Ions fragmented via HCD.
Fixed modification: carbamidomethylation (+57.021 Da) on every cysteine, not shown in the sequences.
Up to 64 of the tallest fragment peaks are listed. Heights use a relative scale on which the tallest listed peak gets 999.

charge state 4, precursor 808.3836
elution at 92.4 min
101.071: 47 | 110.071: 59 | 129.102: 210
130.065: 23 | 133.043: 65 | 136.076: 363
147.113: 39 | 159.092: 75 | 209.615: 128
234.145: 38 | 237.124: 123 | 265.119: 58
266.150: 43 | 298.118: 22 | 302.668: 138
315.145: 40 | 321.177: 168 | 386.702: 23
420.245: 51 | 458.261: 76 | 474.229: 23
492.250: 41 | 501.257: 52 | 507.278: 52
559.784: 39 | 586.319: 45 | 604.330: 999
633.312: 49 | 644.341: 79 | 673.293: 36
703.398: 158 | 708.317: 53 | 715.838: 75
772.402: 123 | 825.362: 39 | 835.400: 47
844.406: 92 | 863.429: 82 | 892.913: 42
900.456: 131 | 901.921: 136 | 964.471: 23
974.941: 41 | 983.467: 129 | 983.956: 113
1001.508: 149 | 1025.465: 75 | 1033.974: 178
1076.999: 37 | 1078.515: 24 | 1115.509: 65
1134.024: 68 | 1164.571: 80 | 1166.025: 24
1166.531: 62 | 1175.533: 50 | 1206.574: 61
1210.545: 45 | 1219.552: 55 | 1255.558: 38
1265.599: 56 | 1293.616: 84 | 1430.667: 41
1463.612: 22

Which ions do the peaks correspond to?
m/z 147.113: y1 +K
m/z 234.145: y2 +S
m/z 321.177: y3 +S
m/z 420.245: y4 +V
m/z 507.278: y5 +S
m/z 604.330: y6 +P
m/z 302.668: y6++
m/z 703.398: y7 +V
m/z 863.429: y8 +C
m/z 964.471: y9 +T
m/z 1078.515: y10 +N
m/z 1206.574: y12 +GA
m/z 1293.616: y13 +S
m/z 1430.667: y14 +H
m/z 715.838: y14++
m/z 844.406: y17++ +SGI
m/z 901.921: y18++ +D
m/z 1033.974: y20++ +TY
m/z 1115.509: y21++ +Y
m/z 1166.025: y22++ +T
m/z 458.261: b4
m/z 644.341: b5 +W
m/z 772.402: b6 +Q
m/z 386.702: b6++
m/z 900.456: b7 +Q
m/z 1001.508: b8 +T
m/z 501.257: b8++
m/z 1164.571: b9 +Y
m/z 633.312: b10++ +T
m/z 1076.999: b19++
m/z 1134.024: b20++ +N
m/z 129.102: y1-H2O
m/z 586.319: y6-H2O
m/z 474.229: y9-NH3++
m/z 835.400: y17-H2O++
m/z 892.913: y18-H2O++
m/z 974.941: y19-NH3++
m/z 1025.465: y20-NH3++
m/z 492.250: b8-H2O++
m/z 1175.533: b21-H2O++
m/z 1255.558: b22-H2O++
m/z 237.124: int. TY-CO
m/z 265.119: int. TY
m/z 315.145: int. WQ
m/z 101.071: Q immonium
m/z 110.071: H immonium
m/z 133.043: C(cam) immonium
m/z 136.076: Y immonium
m/z 159.092: W immonium
m/z 1166.531: y22++ 13C

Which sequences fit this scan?
  KVTEWQQTYTYDSGIHSGANTCVPSVSSK | near certain, 99%

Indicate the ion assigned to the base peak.
The m/z 604.330 peak is y6, meaning the last 6 residues (PSVSSK), charge 1+.

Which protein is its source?
Junction plakoglobin (JUP, P14923), residues 12 to 40.

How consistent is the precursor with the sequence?
Expected m/z 808.3819; deviation +2.1 ppm.

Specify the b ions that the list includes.
b4, b5, b6, b7, b8, b9, b10, b19 and b20.